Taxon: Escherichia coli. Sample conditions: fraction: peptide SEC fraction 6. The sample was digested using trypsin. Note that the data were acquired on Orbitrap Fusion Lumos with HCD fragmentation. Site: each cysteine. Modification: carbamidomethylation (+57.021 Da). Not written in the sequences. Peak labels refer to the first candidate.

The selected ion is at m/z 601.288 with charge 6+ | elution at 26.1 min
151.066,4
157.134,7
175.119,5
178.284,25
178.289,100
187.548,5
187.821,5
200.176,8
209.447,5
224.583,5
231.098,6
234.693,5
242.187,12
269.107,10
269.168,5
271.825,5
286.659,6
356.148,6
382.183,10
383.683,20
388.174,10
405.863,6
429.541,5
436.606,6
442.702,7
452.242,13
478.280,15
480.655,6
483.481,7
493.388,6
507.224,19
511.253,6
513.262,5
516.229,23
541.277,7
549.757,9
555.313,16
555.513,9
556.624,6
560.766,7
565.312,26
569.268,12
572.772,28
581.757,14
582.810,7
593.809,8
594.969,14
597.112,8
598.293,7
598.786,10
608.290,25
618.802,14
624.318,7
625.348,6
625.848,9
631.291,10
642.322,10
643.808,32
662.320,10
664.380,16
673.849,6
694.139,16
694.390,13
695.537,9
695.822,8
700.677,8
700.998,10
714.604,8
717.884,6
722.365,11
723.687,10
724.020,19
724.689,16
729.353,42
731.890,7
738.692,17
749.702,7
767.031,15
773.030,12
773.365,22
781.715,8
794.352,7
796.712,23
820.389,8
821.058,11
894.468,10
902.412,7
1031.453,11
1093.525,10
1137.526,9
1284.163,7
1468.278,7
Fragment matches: 541.277 is y5, 642.322 is y6, 773.365 is y7, 902.412 is y8, 1031.453 is y9, 516.229 is y9(2+), 572.772 is y10(2+), 382.183 is y10(3+), 608.290 is y11(2+), 405.863 is y11(3+), 643.808 is y12(2+), 429.541 is y12(3+), 700.998 is y19(3+), 738.692 is y20(3+), 269.107 is b2, 581.757 is b9(2+), 388.174 is b9(3+), 631.291 is b10(2+), 1093.525 is b18(2+), 729.353 is b18(3+), 773.030 is b19(3+), 796.712 is b20(3+), 820.389 is b21(3+), 624.318 is y6-H2O, 442.702 is y8-H2O(2+), 507.224 is y9-H2O(2+)
Proposed peptides:
1. MHQFDKVEM[Oxidation]VQIVRPEDSMAALEEMTGHAEK (0.85)
2. something else (0.15)
Monoisotopic mass: 3601.6673 Da | Explained intensity: 35% | Bond coverage: 14 of 30 | Protein match: Serine--tRNA ligase (serS, P0A8L3) | Position in protein: 284-314 | Organism: Escherichia coli | Observed mass: 3601.684 Da